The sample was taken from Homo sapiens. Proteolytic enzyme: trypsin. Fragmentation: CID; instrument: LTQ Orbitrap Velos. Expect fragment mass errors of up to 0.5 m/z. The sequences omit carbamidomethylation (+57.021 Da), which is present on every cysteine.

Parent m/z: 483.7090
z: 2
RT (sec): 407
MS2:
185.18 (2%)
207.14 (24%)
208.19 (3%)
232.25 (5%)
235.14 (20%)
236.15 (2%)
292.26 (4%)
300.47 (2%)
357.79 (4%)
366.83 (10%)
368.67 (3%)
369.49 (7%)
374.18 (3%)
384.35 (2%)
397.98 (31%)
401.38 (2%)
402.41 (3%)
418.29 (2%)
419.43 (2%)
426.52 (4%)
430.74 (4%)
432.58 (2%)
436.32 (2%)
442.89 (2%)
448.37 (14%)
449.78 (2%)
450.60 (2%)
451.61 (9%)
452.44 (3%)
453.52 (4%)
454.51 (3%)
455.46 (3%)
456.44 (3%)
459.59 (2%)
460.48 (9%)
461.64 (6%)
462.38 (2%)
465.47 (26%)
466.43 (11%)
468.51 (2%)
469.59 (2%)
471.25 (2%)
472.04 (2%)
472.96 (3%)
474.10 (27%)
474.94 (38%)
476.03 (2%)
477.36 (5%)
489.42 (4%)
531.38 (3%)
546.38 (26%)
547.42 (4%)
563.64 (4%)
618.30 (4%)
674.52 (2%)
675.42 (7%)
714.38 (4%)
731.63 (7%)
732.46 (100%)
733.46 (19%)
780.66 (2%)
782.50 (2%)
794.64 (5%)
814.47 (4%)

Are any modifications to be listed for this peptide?
Yes, the peptide carries oxidation on M6 and a heavy SILAC label on K9.

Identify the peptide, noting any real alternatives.
AYGGSM[Oxidation]CAK[Label:13C(6)] [99%]

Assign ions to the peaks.
m/z 207.14: a_2
m/z 235.14: b_2
m/z 292.26: b_3
m/z 366.83: y_7++
m/z 384.35: y_3
m/z 418.29: b_5-H2O
m/z 436.32: b_5
m/z 448.37: y_8++
m/z 474.94: precursor-H2O++
m/z 531.38: y_4
m/z 618.30: y_5
m/z 675.42: y_6
m/z 714.38: y_7-H2O
m/z 732.46: y_7
m/z 733.46: y_7 iso1
m/z 814.47: b_8

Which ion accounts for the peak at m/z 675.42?
The peak at m/z 675.42 comes from y_6, that is, the last 6 residues (GSMCAK), charge 1+.

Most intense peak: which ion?
The peak at m/z 732.46 belongs to y_7, i.e. the last 7 residues (GGSMCAK), charge 1+.